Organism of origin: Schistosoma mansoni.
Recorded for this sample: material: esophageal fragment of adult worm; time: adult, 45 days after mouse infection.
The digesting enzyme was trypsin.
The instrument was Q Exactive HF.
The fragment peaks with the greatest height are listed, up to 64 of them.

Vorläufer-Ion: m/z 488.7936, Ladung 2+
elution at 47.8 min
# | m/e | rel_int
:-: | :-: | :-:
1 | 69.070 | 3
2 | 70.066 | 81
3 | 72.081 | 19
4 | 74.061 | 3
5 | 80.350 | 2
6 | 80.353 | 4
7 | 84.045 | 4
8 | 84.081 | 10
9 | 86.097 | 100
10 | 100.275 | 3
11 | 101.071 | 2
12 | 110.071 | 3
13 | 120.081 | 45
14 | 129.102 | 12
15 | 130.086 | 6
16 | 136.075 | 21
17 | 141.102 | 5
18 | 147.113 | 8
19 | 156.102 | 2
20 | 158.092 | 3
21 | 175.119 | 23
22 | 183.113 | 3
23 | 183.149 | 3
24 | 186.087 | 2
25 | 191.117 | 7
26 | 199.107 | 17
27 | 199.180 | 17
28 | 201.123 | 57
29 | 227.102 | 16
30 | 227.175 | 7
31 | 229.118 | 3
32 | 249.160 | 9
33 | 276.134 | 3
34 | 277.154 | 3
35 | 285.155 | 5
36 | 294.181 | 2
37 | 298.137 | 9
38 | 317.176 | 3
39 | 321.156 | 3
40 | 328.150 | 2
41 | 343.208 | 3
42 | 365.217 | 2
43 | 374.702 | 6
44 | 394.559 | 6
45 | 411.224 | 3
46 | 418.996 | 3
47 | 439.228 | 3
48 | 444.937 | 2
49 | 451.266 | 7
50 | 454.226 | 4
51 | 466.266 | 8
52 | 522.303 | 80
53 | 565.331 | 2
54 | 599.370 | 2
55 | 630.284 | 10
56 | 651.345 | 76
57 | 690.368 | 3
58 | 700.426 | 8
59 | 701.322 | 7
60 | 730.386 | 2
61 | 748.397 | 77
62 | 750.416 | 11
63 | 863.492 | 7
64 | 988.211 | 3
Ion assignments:
147.11,y1 +K
294.18,y2 +F
365.22,y3 +A
466.27,y4 +T
565.33,y5 +V
750.42,y7 +NA
863.49,y8 +L
227.18,b2 +IL
129.10,y1-18
130.09,y1-17
277.15,y2-17
199.18,a2
285.16,int(NAV)
72.08,imm. V
74.06,imm. T
84.08,imm. K-17
86.10,imm. L/I
120.08,imm. F
First choice: ILNAVTAFK
Confidence in the match: 0.99
Modified residues: none
Theoretical neutral mass: 975.5753 Da
Share of listed intensity explained: 31%
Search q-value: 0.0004
Measured neutral mass: 975.573 Da
Order not fixed by the main ion series: N3-A4